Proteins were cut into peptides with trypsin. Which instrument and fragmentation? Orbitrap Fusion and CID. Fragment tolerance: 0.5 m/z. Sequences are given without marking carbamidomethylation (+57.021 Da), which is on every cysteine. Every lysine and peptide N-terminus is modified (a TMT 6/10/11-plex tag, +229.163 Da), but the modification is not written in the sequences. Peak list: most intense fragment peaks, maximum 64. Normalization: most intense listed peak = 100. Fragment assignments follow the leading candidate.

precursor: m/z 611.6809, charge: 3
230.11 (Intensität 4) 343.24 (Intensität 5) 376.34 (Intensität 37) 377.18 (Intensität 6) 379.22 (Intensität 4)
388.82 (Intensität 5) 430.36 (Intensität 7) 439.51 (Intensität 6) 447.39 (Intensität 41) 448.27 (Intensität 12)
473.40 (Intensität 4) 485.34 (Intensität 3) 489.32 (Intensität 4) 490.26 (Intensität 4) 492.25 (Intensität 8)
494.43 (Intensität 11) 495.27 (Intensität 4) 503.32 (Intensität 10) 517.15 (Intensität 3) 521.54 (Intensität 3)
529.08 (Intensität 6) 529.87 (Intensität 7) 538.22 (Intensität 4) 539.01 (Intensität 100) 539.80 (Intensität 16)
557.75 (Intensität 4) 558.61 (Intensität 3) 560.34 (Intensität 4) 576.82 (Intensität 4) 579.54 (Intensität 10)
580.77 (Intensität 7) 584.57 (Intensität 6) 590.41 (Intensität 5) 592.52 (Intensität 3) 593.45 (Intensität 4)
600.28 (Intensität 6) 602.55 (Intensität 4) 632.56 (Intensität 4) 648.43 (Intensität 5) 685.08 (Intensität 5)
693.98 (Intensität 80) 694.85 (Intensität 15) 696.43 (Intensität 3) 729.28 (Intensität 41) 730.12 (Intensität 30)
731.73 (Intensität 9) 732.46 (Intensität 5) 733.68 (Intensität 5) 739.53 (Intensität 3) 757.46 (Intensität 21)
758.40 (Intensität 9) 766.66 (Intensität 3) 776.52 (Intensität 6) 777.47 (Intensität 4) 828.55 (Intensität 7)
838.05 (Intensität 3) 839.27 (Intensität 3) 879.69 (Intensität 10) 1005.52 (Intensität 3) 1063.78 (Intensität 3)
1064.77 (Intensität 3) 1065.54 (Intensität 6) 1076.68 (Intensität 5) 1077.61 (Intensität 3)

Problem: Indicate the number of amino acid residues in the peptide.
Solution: A total of 12 residues.

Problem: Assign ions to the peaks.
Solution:
- b8++, 539.01
- b10++, 693.98
- b11++, 729.28
- y2, 447.39
- y1, 376.34
- y4, 757.46
- y2 M+1, 448.27
- b7-H2O++, 494.43
- b7++, 503.32
- y4 M+1, 758.40
- y10++, 731.73
- y5, 828.55
- b5, 776.52
- y1 M+1, 377.18
- b8, 1076.68
- b4, 648.43
- b8 M+1, 1077.61
- b3, 485.34
- b7, 1005.52
- y4-H2O, 739.53

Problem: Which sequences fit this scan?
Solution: AAIYQTQAFYAK (firm)

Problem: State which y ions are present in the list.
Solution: y1, y2, y4, y5 and y10.

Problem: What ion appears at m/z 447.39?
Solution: m/z 447.39: y2, the last 2 residues (AK), charge 1+.

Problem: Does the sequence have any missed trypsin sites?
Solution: None were missed.